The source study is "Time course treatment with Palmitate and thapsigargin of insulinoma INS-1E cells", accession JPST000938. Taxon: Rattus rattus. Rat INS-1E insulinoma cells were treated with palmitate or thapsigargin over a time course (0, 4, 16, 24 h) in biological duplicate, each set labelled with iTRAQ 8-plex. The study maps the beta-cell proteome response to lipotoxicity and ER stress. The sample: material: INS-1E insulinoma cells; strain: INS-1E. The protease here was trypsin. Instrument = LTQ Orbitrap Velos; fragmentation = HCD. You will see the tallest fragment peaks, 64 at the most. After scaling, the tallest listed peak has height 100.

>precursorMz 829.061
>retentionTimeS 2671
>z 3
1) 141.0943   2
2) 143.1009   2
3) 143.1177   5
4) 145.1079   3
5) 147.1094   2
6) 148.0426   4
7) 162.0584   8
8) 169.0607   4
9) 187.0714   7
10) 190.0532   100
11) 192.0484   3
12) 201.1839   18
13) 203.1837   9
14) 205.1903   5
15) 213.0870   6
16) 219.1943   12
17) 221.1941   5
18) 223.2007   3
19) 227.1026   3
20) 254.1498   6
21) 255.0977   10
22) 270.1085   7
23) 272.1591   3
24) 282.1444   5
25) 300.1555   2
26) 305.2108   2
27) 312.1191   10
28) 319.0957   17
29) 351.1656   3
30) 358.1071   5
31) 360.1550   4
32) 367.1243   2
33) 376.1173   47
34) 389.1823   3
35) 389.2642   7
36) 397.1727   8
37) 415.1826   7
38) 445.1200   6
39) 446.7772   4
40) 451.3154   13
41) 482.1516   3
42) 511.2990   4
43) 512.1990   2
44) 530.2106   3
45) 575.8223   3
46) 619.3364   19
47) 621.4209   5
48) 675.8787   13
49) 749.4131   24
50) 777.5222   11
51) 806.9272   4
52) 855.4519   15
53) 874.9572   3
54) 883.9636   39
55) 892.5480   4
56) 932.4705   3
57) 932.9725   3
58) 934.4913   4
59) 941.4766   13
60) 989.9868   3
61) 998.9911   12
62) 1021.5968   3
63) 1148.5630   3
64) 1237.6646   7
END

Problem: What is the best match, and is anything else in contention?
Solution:
1) (ac)-M(ox)EGLDDGPDFLSEEDRGLK(itraq8) (confident, 99%)

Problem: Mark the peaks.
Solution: a1 (162.0584), internal-EG-H2O (169.0607), internal-EG (187.0714), b1 (190.0532), internal-PD (213.0870), b2-CH4SO (255.0977), internal-DGP (270.1085), internal-EGL-H2O (282.1444), internal-EGL (300.1555), whole tag (305.2108), b3-CH4SO (312.1191), b2 (319.0957), b3-H2O (358.1071), internal-PDF (360.1550), b3 (376.1173), y4++ (389.2642), internal-EGLD (415.1826), y5++ (446.7772), y1 (451.3154), y6++ (511.2990), y7++ (575.8223), y8++ (619.3364), y3 (621.4209), y9++ (675.8787), y10++ (749.4131), y4 (777.5222), y11++ (806.9272), y12++ (855.4519), y13-H2O++ (874.9572), y13++ (883.9636), y5 (892.5480), y14-H2O++ (932.4705), y14-NH3++ (932.9725), y14++ (941.4766), y15-H2O++ (989.9868), y15++ (998.9911), y6 (1021.5968), y18++ (1148.5630), y8 (1237.6646)